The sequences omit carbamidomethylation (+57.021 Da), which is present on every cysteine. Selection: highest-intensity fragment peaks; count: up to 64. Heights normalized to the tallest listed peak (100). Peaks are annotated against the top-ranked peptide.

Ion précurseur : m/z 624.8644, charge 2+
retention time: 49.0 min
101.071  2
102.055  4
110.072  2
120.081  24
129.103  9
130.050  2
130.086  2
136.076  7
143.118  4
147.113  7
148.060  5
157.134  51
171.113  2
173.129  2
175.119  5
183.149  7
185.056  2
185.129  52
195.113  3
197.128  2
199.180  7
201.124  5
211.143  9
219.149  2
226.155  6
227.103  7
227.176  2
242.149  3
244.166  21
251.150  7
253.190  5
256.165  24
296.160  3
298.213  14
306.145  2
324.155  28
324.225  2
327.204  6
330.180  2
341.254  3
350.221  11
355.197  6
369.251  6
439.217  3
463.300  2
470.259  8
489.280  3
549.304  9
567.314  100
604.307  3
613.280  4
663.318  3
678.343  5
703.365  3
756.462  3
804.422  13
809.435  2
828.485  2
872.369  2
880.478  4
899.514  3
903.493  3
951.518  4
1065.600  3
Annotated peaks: y1 +K = 147.113, y2 +P = 244.166, y4 +PE = 470.259, y5 +P = 567.314, y7 +LE = 809.435, y8 +A = 880.478, y9 +A = 951.518, b2 +AI = 185.129, b3 +L = 298.213, b4 +A = 369.251, y1-H2O = 129.103, y1-NH3 = 130.086, y2-H2O = 226.155, y3-H2O = 355.197, y5-H2O = 549.304, y6-H2O = 678.343, a2 = 157.134, a4 = 341.254, int(PP) = 195.113, int(IL-CO) = 199.180, int(EP) = 227.103, int(IL) = 227.176, int(LAA) = 256.165, int(EPP-H2O) = 306.145, int(EPP) = 324.155, immonium E = 102.055
Peptide: AILAALEPPEPK (confidence 99%)
Modified residues: none
Calculated monoisotopic mass: 1247.7125 Da
Mass error: +1.4 ppm
Share of listed intensity explained: 69%
Bond coverage: 8 of 11
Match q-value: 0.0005
Source protein: Cell division control protein 42 homolog (Cdc42, P60766)
Protein's organism: Mus musculus
Measured neutral mass: 1247.714 Da

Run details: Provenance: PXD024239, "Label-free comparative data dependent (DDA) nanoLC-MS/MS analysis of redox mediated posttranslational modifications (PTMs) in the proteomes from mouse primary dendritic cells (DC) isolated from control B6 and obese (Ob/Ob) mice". This sample is of Mus musculus origin. Protein cleavage by trypsin. MS/MS acquired on Q Exactive HF.